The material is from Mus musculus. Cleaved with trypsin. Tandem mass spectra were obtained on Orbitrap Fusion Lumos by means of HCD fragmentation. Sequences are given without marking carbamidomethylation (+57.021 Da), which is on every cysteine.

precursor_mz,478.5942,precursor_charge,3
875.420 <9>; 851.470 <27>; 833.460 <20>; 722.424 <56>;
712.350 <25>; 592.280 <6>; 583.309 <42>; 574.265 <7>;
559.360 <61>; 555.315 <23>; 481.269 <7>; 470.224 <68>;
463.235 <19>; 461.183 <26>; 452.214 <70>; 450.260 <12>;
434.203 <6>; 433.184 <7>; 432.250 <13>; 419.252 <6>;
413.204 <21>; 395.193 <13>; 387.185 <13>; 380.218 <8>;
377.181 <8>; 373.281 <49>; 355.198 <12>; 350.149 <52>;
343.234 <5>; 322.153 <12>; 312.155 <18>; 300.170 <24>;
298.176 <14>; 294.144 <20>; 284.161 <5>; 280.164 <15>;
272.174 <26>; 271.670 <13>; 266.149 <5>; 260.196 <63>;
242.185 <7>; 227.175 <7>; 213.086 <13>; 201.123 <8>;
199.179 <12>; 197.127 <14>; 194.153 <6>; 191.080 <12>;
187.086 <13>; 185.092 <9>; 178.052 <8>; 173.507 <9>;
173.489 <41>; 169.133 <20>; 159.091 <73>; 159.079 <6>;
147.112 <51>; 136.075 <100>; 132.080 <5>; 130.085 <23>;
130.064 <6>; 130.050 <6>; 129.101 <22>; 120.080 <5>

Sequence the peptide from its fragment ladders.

The neutral mass is 1432.761 Da for the 3+ precursor at m/z 478.5942.

y ladder (C-terminus first), start = water + proton (19.018):
y1 147.112: +128.094 = K
y2 260.196: +113.084 = L/I
y3 373.281: +113.085 = L/I
y4 559.360: +186.079 = W
y5 722.424: +163.064 = Y
y6 851.470: +129.046 = E
Intact peptide (MH+) less the final y ion: 582.30 = unidentified residues

From the N-terminus, the b series, with one proton (1.007) as its origin:
b2 213.086: +212.079 = a gap, perhaps D + P
b3 312.155: +99.069 = V
b4 413.204: +101.049 = T
b5 470.224: +57.020 = G
b6 583.309: +113.085 = L/I
b7 712.350: +129.041 = E
b8 875.420: +163.070 = Y

Combined: [212.079]VTGLEYWLLK. These steps give only the mass of each gap. L is written for L/I.

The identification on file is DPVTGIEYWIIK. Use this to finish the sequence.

Gap 212.079 -> DP (212.080)
The whole peptide comes to 1432.760 Da, against 1432.761 measured.

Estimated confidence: 0.98
What each peak is: 129.101 = y1-H2O; 130.085 = y1-NH3; 136.075 = Imm-Y; 147.112 = y1; 159.091 = Imm-W; 169.133 = internal-PV-CO; 185.092 = a2; 197.127 = internal-PV; 199.179 = internal-II-CO; 201.123 = internal-VT; 213.086 = b2; 227.175 = internal-II; 242.185 = y2-H2O; 260.196 = y2; 271.670 = y4-NH3++; 272.174 = internal-WI-CO; 280.164 = internal-PVT-H2O; 284.161 = a3; 294.144 = b3-H2O; 298.176 = internal-PVT; 300.170 = internal-WI; 312.155 = b3; 322.153 = internal-YW-CO; 350.149 = internal-YW; 355.198 = internal-PVTG; 373.281 = y3; 395.193 = b4-H2O; 413.204 = b4; 452.214 = b5-H2O; 463.235 = internal-YWI; 470.224 = b5; 555.315 = a6; 559.360 = y4; 583.309 = b6; 592.280 = internal-IEYW; 712.350 = b7; 722.424 = y5; 833.460 = y6-H2O; 851.470 = y6; 875.420 = b8